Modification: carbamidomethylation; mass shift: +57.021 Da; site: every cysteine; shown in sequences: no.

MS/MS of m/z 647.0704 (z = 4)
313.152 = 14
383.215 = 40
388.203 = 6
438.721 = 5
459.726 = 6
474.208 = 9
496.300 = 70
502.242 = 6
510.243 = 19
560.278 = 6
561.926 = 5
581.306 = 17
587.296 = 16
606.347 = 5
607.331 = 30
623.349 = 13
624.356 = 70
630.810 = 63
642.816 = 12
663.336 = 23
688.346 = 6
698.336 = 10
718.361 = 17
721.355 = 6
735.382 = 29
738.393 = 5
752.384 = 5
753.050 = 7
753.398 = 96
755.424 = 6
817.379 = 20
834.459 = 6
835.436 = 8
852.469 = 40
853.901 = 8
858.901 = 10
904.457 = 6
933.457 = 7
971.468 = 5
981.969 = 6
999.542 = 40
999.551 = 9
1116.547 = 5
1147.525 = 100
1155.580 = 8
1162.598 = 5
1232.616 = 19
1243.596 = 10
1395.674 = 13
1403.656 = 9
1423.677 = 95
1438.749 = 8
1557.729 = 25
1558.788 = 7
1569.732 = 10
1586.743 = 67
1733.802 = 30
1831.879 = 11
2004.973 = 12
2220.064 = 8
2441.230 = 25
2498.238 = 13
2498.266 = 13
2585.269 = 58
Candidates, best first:
1) SGSVLHHWNEIYYFVEQLAHR: near certain, 99%
Mods: none
Backbone bonds with an ion: 15 of 20
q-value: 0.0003
Protein match: Anthrax toxin receptor 1 (Antxr1, Q9CZ52)
Protein's organism: Mus musculus
Precursor neutral mass: 2584.252 Da
Residues the ladder does not order: S3-V4, L5-H6, N9-E10, A19-R21
Fragment annotation:
313.152	b4-H2O
383.215	y3
388.203	y9(3+)
496.300	y4
581.306	b6
607.331	y5-NH3
624.356	y5
630.810	b11(2+)
642.816	precursor-NH3(4+)
663.336	y10(2+)
718.361	b7
735.382	y6-H2O
752.384	y17(3+)
753.398	y6
834.459	y7-H2O
835.436	y7-NH3
852.469	y7
858.901	b14-NH3(2+)
904.457	b8
999.542	y8
1147.525	b10
1162.598	y9
1243.596	b11-NH3
1395.674	a12
1423.677	b12
1438.749	y11
1569.732	b13-NH3
1586.743	b13
1733.802	b14
2004.973	y15
2441.230	y19
2498.238	y20
2585.269	precursor

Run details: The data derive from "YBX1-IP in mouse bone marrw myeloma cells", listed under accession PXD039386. Sample origin: Mus musculus. Cell lysis, YBX1 immunoprecipitation, SDS-PAGE, in-gel reduction (DTT), alkylation (iodoacetamide) and trypsin digestion, peptide extraction with acetonitrile/formic acid; LC-MS/MS on Q Exactive HF. Sample conditions: material: bone marrow myeloma cells; treatment: immunoprecipitation with anti-YBX1 antibody; extract: YBX1 immunoprecipitate, in-gel trypsin digest. Peptides were generated by digestion with trypsin. MS/MS on Q Exactive HF, fragmentation by CID.